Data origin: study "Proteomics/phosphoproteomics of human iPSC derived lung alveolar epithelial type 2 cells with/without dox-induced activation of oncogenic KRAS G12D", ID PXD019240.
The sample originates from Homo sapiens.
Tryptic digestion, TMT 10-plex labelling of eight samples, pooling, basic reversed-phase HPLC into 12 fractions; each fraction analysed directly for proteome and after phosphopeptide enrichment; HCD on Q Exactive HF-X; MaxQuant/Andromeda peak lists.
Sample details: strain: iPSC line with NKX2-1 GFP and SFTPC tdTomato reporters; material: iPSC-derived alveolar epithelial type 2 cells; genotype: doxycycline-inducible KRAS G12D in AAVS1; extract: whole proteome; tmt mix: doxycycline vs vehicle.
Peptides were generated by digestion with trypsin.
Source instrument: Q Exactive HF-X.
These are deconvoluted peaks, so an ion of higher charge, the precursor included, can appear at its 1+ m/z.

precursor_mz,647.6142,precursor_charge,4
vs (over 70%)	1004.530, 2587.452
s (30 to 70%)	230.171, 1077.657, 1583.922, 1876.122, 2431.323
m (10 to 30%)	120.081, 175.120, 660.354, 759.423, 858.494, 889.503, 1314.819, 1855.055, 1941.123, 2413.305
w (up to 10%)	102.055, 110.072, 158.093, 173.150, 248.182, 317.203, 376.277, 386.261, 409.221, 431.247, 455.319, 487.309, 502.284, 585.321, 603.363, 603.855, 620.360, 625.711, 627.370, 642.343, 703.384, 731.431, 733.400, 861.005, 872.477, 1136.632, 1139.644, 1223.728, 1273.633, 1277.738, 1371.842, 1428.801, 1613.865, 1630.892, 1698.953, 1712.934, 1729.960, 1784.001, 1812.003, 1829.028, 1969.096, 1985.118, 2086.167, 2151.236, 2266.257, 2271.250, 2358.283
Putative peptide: (tmt)-SGGATGVVVK(tmt)GPDDRNPISFR
ID confidence: 0.99
Theoretical neutral mass: 2586.4284 Da
Precursor error: -0.3 ppm
Backbone bonds with an ion: 17 of 20
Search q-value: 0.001
Protein's organism: Homo sapiens
Order not shown by the fragments: P12-D13, P17-I18
Labelled peaks: 120.081 [F immonium] | 158.093 [y1-NH3] | 175.120 [y1] | 230.171 [intact tag] | 317.203 [b1] | 409.221 [y3] | 431.247 [b3] | 502.284 [b4] | 585.321 [b5-H2O] | 627.370 [internal K(tmt)GPD] | 642.343 [b6-H2O] | 660.354 [b6] | 731.431 [a7] | 733.400 [y6] | 759.423 [b7] | 858.494 [b8] | 872.477 [y7-NH3] | 889.503 [y7] | 1004.530 [y8] | 1273.633 [y11] | 1314.819 [b10] | 1371.842 [b11] | 1583.922 [b13] | 1613.865 [y12-NH3] | 1630.892 [y12] | 1698.953 [b14] | 1712.934 [y13-NH3] | 1729.960 [y13] | 1812.003 [y14-NH3] | 1829.028 [y14] | 1855.055 [b15] | 1969.096 [b16] | 1985.118 [y16] | 2086.167 [y17] | 2266.257 [b19] | 2271.250 [y20] | 2587.452 [prec]